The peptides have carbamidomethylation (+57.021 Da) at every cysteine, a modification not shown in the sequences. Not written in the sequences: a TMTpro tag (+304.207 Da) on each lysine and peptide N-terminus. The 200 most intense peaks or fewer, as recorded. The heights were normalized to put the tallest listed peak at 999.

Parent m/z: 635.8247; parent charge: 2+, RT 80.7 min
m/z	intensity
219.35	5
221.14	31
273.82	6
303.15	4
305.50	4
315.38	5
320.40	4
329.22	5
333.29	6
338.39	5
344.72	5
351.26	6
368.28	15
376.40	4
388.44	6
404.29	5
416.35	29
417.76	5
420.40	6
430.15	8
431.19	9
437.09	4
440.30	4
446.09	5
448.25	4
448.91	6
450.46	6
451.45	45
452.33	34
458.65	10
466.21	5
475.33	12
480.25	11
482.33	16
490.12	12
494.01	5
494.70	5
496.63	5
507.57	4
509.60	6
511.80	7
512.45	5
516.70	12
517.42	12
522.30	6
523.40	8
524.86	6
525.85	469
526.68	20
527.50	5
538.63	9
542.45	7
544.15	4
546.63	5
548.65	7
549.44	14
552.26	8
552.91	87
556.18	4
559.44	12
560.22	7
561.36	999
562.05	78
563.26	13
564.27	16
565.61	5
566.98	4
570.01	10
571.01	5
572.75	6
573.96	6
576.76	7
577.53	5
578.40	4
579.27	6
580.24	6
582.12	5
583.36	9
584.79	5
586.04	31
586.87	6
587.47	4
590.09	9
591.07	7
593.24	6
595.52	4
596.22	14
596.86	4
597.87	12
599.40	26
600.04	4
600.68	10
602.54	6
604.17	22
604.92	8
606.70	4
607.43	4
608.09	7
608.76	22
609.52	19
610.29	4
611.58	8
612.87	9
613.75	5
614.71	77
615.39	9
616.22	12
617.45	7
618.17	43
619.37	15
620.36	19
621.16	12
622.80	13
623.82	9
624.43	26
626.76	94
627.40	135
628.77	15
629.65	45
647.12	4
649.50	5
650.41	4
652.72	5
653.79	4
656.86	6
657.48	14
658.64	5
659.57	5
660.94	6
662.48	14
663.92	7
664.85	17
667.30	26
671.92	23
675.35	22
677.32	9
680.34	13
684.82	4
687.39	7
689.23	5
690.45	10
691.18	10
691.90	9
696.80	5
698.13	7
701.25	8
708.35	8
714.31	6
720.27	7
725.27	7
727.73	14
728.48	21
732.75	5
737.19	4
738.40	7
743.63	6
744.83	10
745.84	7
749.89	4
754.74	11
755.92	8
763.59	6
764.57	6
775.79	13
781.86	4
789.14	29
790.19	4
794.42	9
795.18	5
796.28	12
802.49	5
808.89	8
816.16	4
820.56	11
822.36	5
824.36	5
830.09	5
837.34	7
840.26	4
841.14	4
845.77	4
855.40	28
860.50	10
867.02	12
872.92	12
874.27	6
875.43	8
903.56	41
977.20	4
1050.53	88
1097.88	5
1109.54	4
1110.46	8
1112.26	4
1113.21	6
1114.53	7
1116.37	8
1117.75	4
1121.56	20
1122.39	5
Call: GLEANNFAM
Probability: 99%
Modified residues: only the fixed ones
Calculated mass: 1269.6348 Da
Explained intensity: 9%
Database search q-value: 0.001
From protein: Signal peptide peptidase (HM13, Q8TCT9)
Residues: 252-260
Protein's organism: Homo sapiens
Termini: one end was not made by the enzyme
Matched peaks: prec-18^2 626.76 | b7 1050.53 | b6 903.56 | y2 221.14 | y6 667.30 | b3 604.17 | b4 675.35 | b8 1121.56 | b8 iso1 1122.39

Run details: Species sampled: Homo sapiens. The sample: material: cultured cells; health: pancreatic ductal adenocarcinoma (KRAS mutant); extract: total peptides (global proteome); multiplexed conditions: SCH772984 1 uM vs vehicle (DMSO), 1 h and 24 h; fraction: 16. Digestion of the proteins employed trypsin. Mass spectrometer: Orbitrap Fusion Lumos. Fragmentation method: CID. The fragment scans are low resolution (about ±0.5 m/z).